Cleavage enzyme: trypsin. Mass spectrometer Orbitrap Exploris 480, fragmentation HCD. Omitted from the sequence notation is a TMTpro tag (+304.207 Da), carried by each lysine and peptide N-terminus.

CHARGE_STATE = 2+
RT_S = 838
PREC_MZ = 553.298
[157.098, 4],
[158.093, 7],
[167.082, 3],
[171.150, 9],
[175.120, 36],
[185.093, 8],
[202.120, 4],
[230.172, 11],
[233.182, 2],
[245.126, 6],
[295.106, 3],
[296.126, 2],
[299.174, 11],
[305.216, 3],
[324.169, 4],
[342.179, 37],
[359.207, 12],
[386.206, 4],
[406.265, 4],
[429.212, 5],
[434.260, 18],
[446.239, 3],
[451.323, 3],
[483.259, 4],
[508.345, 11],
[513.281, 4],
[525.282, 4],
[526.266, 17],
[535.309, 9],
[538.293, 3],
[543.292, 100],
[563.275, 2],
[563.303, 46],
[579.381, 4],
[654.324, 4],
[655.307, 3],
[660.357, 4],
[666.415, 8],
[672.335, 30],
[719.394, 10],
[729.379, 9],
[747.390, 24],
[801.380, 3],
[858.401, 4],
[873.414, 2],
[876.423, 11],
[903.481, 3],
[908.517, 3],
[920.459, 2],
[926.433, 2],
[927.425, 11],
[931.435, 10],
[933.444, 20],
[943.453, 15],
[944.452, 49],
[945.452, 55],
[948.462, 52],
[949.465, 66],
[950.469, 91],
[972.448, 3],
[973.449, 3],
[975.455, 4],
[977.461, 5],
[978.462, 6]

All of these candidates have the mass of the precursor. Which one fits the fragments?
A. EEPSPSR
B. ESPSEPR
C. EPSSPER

Result: A, EEPSPSR. Matched fragment ions of the b and y series: 9 for A, 3 for B and 3 for C.

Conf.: 0.99
Explained peaks:
* 175.12 = y1 +R
* 359.21 = y3 +PS
* 446.24 = y4 +S
* 543.29 = y5 +P
* 672.34 = y6 +E
* 434.26 = b1 +E
* 563.30 = b2 +E
* 660.36 = b3 +P
* 747.39 = b4 +S
* 158.09 = y1-17
* 245.13 = y2-17
* 342.18 = y3-17
* 429.21 = y4-17
* 525.28 = y5-18
* 526.27 = y5-17
* 654.32 = y6-18
* 655.31 = y6-17
* 729.38 = b4-18
* 406.27 = a1
* 535.31 = a2
* 719.39 = a4
* 157.10 = int(PS-28)
* 167.08 = int(PS-18)
* 185.09 = int(PS)
* 305.22 = cleaved tag